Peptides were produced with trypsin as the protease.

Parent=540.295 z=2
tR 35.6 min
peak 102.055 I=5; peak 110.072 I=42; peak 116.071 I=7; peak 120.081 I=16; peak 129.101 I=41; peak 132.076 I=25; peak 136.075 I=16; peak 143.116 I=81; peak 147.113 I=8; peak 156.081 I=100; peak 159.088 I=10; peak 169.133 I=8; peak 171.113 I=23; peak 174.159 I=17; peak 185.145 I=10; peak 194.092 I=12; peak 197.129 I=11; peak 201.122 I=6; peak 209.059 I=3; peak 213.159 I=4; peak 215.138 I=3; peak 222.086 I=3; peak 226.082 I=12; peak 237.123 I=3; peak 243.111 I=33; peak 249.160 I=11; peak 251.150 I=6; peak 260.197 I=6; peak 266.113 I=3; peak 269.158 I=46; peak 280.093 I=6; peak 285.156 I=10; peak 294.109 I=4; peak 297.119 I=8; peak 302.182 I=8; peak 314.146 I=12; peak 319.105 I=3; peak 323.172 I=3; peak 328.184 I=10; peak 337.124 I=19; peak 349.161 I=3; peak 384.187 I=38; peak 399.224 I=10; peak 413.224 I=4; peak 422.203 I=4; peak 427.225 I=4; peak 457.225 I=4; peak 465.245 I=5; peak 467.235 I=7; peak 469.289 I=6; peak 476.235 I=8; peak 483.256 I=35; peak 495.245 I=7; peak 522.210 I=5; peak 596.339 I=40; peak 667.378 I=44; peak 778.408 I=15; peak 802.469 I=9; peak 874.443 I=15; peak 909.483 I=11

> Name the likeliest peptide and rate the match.
GLNQALVDLH
Conf.: 99%

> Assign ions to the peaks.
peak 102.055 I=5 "unassigned"; peak 110.072 I=42 "Imm-H"; peak 116.071 I=7 "unassigned"; peak 120.081 I=16 "unassigned"; peak 129.101 I=41 "unassigned"; peak 132.076 I=25 "unassigned"; peak 136.075 I=16 "unassigned"; peak 143.116 I=81 "a_2+"; peak 147.113 I=8 "unassigned"; peak 156.081 I=100 "unassigned"; peak 159.088 I=10 "unassigned"; peak 169.133 I=8 "unassigned"; peak 171.113 I=23 "b_2+"; peak 174.159 I=17 "unassigned"; peak 185.145 I=10 "unassigned"; peak 194.092 I=12 "unassigned"; peak 197.129 I=11 "unassigned"; peak 201.122 I=6 "unassigned"; peak 209.059 I=3 "unassigned"; peak 213.159 I=4 "LV internal"; peak 215.138 I=3 "unassigned"; peak 222.086 I=3 "unassigned"; peak 226.082 I=12 "unassigned"; peak 237.123 I=3 "unassigned"; peak 243.111 I=33 "NQ internal"; peak 249.160 I=11 "unassigned"; peak 251.150 I=6 "y_2-H2O+"; peak 260.197 I=6 "unassigned"; peak 266.113 I=3 "unassigned"; peak 269.158 I=46 "y_2+"; peak 280.093 I=6 "unassigned"; peak 285.156 I=10 "b_3+"; peak 294.109 I=4 "unassigned"; peak 297.119 I=8 "unassigned"; peak 302.182 I=8 "unassigned"; peak 314.146 I=12 "NQA internal"; peak 319.105 I=3 "unassigned"; peak 323.172 I=3 "unassigned"; peak 328.184 I=10 "LVD internal"; peak 337.124 I=19 "unassigned"; peak 349.161 I=3 "unassigned"; peak 384.187 I=38 "y_3+"; peak 399.224 I=10 "ALVD internal"; peak 413.224 I=4 "unassigned"; peak 422.203 I=4 "unassigned"; peak 427.225 I=4 "unassigned"; peak 457.225 I=4 "unassigned"; peak 465.245 I=5 "y_4-H2O+"; peak 467.235 I=7 "unassigned"; peak 469.289 I=6 "unassigned"; peak 476.235 I=8 "unassigned"; peak 483.256 I=35 "y_4+"; peak 495.245 I=7 "unassigned"; peak 522.210 I=5 "unassigned"; peak 596.339 I=40 "y_5+"; peak 667.378 I=44 "y_6+"; peak 778.408 I=15 "y_7-NH3+"; peak 802.469 I=9 "unassigned"; peak 874.443 I=15 "unassigned"; peak 909.483 I=11 "y_8+"

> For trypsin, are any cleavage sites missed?
Missed sites: 0.

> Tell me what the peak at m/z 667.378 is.
m/z 667.378: y_6+, the last 6 residues (ALVDLH), charge 1+.